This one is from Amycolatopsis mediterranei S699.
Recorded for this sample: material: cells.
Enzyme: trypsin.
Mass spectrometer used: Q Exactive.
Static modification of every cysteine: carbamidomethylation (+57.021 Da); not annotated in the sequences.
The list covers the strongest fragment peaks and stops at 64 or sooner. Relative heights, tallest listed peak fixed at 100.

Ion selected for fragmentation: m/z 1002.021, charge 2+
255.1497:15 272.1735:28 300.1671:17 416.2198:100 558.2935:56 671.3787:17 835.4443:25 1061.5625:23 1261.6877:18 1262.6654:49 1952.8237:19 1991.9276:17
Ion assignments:
y4	416.22
y6	558.29
y7	671.38
y10	1061.56
y12	1261.69
b2	300.17
a2	272.17
Ranking:
1) WIDQAQSLNLYIAAPSGR [good, 90%]
Elemental formula: C90H139N25O27
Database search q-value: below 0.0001
From protein: Ribonucleoside-diphosphate reductase (RAM_14635, A0A9R0U8C9)
Residues: 853-870
Taxon: Amycolatopsis mediterranei